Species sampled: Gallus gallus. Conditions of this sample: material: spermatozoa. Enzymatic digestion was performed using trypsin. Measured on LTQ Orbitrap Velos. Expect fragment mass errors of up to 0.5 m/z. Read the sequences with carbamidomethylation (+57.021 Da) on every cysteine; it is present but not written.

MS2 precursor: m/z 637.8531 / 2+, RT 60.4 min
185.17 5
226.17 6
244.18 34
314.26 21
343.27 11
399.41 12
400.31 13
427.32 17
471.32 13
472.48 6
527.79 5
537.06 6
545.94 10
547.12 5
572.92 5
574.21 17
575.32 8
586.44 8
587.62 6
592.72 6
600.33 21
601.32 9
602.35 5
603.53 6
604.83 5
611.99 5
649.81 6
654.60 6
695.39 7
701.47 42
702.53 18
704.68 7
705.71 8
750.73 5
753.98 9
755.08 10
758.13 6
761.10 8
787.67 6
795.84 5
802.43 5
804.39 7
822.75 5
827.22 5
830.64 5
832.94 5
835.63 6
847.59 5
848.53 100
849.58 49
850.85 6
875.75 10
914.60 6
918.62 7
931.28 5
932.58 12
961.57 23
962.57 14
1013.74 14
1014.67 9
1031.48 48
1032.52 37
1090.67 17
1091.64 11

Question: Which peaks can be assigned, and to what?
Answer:
244.18: y2
343.27: y3
400.31: y4
471.32: y5
600.33: y6
701.47: y7
848.53: y8
961.57: y9
1090.67: y10
545.94: y10++
185.17: b2
314.26: b3
427.32: b4
804.39: b7
932.58: b9
1031.48: b10
226.17: y2-H2O
914.60: b9-H2O
399.41: a4
847.59: a8
601.32: y6 M+1
702.53: y7 M+1
849.58: y8 M+1
962.57: y9 M+1
1032.52: b10 M+1
1091.64: y10 M+1

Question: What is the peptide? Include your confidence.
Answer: LAEIFTEAGVPK (very strong)

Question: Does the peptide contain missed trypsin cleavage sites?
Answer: Missed cleavages: none.

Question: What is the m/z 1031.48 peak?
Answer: m/z 1031.48 = b10; the first 10 residues (LAEIFTEAGV), charge 1+.

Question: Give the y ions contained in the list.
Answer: y2, y3, y4, y5, y6, y7, y8, y9 and y10.